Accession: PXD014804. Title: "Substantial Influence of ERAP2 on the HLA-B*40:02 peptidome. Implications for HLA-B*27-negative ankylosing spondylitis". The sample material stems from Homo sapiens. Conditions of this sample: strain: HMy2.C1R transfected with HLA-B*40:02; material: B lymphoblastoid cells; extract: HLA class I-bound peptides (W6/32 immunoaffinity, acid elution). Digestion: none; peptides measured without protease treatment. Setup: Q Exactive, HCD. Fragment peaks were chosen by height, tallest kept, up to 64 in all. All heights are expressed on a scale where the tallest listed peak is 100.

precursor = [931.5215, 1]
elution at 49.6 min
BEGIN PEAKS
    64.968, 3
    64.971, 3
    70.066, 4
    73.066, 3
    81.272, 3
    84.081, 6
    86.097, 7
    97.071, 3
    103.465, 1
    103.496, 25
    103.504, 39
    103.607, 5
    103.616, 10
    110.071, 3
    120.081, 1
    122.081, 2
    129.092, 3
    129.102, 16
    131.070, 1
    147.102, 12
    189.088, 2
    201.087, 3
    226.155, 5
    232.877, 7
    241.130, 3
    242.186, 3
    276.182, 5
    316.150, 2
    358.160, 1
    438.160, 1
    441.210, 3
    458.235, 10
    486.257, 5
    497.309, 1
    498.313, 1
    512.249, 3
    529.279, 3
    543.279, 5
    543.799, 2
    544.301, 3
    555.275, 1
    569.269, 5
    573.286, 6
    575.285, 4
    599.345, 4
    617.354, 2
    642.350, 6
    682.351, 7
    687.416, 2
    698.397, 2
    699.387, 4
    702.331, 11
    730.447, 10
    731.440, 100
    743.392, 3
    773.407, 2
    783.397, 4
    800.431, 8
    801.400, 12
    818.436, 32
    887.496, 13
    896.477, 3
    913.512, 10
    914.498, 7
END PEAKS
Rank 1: AETRAGLTL, secure
PTMs: none
Chemical formula: C39H70N12O14
Monoisotopic mass: 930.5134 Da
Error: +0.8 ppm
Intensity explained: 36%
Bond coverage: 5 of 8
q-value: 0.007
Fragment matches: 86.097 imm(L/I) | 201.087 b2 | 441.210 b4-NH3 | 458.235 b4 | 512.249 b5-NH3 | 529.279 b5 | 569.269 b6-NH3 | 682.351 b7-NH3 | 699.387 b7 | 731.440 y7 | 783.397 b8-NH3 | 800.431 b8 | 913.512 precursor-H2O | 914.498 precursor-NH3